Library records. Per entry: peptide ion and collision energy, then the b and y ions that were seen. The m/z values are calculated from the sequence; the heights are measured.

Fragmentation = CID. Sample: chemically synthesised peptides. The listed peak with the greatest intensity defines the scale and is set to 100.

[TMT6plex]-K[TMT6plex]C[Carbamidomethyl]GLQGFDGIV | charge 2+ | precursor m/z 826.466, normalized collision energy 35
523.3151|7% b5++
551.8258|5% b6++
587.4281|3% b1
625.3600|8% b7++
682.8735|100% b8++
711.3842|39% b9++
747.4587|1% b2
767.9263|41% b10++
804.4802|2% b3
917.5643|4% b4
1045.6228|4% b5
1102.6443|1% b6

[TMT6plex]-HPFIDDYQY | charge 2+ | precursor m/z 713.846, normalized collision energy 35
310.1397|4% y2
362.7208|2% b4++
367.2291|18% b1
420.2343|3% b5++
473.2031|3% y3
477.7478|37% b6++
559.2794|29% b7++
588.2300|2% y4
611.3503|10% b3
623.3087|100% b8++
724.4344|14% b4
816.3410|2% y6
839.4613|11% b5
954.4882|18% b6
1060.4622|13% y8
1117.5516|28% b7
1245.6101|1% b8

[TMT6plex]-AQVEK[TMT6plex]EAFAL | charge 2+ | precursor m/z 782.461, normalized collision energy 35
301.2073|5% b1
429.2659|7% b2
507.8210|8% b5++
528.3343|5% b3
572.3423|44% b6++
607.8609|58% b7++
657.3769|9% b4
681.3951|100% b8++
716.9136|79% b9++
907.5450|8% y6
1014.6348|1% b5
1036.5876|6% y7
1135.6560|5% y8
1143.6774|1% b6
1214.7145|1% b7
1263.7146|4% y9

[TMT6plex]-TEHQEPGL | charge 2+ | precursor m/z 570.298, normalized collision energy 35
189.1234|2% y2
286.1761|42% y3
363.1926|5% b4++
415.2187|2% y4
427.7139|17% b5++
460.2605|2% b2
476.2403|8% b6++
504.7510|11% b7++
543.2773|2% y5
597.3194|11% b3
725.3780|12% b4
809.3788|2% y7
854.4205|100% b5

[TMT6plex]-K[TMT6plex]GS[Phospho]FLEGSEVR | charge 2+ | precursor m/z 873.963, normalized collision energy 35
274.1874|29% y2
338.6667|2% y6++
395.2087|2% y7++
403.2299|5% y3
468.7429|4% y8++
490.2620|8% y4
536.3038|1% b5++
547.2834|100% y5
552.2421|1% y9++
580.7528|5% y10++
587.4281|29% b1
600.8251|2% b6++
629.3359|15% b7++
644.4496|20% b2
672.8519|7% b8++
676.3260|17% y6
737.3732|9% b9++
786.9074|13% b10++
789.4101|29% y7
811.4479|24% b3
936.4785|54% y8
958.5164|8% b4
1071.6005|11% b5
1103.4769|14% y9
1160.4983|7% y10
1200.6429|43% b6
1257.6644|6% b7
1344.6965|2% b8
1473.7391|26% b9
1572.8075|15% b10

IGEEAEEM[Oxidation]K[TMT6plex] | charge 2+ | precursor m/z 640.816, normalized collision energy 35
300.1554|10% b3
376.2757|80% y1
391.2018|2% y4++
426.7204|11% y5++
429.1980|26% b4
491.2416|13% y6++
500.2351|20% b5
523.3112|90% y2
555.7629|22% y7++
584.2737|35% y8++
629.2777|30% b6
652.3537|84% y3
758.3203|26% b7
781.3963|100% y4
852.4334|76% y5
905.3557|22% b8
981.4760|16% y6
1110.5187|2% y7
1167.5400|3% y8

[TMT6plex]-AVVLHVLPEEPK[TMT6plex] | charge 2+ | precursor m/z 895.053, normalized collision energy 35
301.2073|7% b1
376.2757|7% y1
400.2757|16% b2
471.2789|3% y6++
473.3285|49% y2
499.3441|28% b3
602.3711|10% y3
612.4282|38% b4
731.4137|5% y4
744.9530|2% y11++
749.4871|47% b5
828.4664|100% y5
848.5555|57% b6
941.5505|54% y6
961.6396|65% b7
1040.6189|22% y7
1177.6779|27% y8
1187.7350|7% b9
1290.7620|11% y9
1316.7776|19% b10
1389.8303|5% y10
1488.8987|2% y11